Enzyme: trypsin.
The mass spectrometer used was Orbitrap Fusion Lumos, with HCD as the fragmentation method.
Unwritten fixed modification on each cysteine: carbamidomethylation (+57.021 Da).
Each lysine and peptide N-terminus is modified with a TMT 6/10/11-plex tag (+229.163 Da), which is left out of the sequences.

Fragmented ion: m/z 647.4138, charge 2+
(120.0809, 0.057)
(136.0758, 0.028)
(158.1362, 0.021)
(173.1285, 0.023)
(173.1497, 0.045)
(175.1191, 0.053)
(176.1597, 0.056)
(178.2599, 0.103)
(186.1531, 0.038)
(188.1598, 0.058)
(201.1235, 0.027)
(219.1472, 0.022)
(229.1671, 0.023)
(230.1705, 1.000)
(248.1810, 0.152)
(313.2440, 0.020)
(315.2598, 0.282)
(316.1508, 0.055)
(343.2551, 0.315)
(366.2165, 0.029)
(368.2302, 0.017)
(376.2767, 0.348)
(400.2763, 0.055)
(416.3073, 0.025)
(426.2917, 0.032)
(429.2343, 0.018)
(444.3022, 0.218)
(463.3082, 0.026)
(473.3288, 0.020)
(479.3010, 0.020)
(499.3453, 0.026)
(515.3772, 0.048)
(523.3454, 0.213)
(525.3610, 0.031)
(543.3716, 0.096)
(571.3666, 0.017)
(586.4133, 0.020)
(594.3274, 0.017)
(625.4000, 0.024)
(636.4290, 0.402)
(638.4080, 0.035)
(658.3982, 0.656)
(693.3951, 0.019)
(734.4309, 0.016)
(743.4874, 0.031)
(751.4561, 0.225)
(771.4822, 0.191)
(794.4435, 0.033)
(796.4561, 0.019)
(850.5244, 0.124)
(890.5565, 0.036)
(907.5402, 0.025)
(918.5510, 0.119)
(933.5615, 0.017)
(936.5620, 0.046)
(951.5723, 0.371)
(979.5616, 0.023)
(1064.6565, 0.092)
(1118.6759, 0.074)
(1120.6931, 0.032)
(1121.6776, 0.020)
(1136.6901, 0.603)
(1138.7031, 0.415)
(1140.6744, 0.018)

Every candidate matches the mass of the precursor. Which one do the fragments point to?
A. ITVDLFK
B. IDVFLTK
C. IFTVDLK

Which one? A, ITVDLFK. The b and y ion matches total 12 for A, 4 for B and 4 for C.

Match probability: 99%
Fragment matches: 376.2767 = y1; 523.3454 = y2; 636.4290 = y3; 751.4561 = y4; 850.5244 = y5; 951.5723 = y6; 343.2551 = b1; 444.3022 = b2; 543.3716 = b3; 658.3982 = b4; 771.4822 = b5; 918.5510 = b6; 734.4309 = y4-NH3; 933.5615 = y6-H2O; 426.2917 = b2-H2O; 525.3610 = b3-H2O; 315.2598 = a1; 416.3073 = a2; 515.3772 = a3; 743.4874 = a5; 890.5565 = a6; 638.4080 = precursor-H2O²⁺; 173.1285 = TV-CO internal; 201.1235 = TV internal; 316.1508 = TVD internal; 429.2343 = TVDL internal; 120.0809 = immonium F; 230.1705 = whole tag